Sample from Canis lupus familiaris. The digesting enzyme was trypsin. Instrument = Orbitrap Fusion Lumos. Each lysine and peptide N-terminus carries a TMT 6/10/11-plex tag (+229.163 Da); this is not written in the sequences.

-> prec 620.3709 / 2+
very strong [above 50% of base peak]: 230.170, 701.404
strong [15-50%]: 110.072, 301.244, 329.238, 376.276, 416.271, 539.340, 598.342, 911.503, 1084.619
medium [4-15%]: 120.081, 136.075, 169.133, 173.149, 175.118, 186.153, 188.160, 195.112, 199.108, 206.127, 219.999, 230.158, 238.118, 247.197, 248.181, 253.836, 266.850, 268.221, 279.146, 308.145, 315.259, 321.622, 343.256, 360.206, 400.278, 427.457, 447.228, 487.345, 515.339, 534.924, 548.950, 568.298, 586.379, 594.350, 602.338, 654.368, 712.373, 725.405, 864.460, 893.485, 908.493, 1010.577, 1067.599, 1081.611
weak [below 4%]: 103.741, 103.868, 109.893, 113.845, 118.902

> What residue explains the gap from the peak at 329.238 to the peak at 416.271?
Peak-to-peak difference 87.033; matches serine (S), residue mass 87.032.

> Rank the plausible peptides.
VSVADYK
Probability correct: 0.99

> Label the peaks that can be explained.
| m/z | ion |
|---|---|
| 376.276 | y1 |
| 539.340 | y2 |
| 654.368 | y3 |
| 725.405 | y4 |
| 911.503 | y6 |
| 329.238 | b1 |
| 416.271 | b2 |
| 515.339 | b3 |
| 586.379 | b4 |
| 701.404 | b5 |
| 864.460 | b6 |
| 893.485 | y6-H2O |
| 301.244 | a1 |
| 487.345 | a3 |
| 136.075 | Y immonium |
| 230.170 | whole tag |

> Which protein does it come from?
Adenylyltransferase and sulfurtransferase MOCS3 (MOCS3, A0A8C0PEZ7), residues 374 to 380.

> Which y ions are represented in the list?
y1, y2, y3, y4 and y6.

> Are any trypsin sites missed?
There are none.

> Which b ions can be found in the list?
b1, b2, b3, b4, b5 and b6.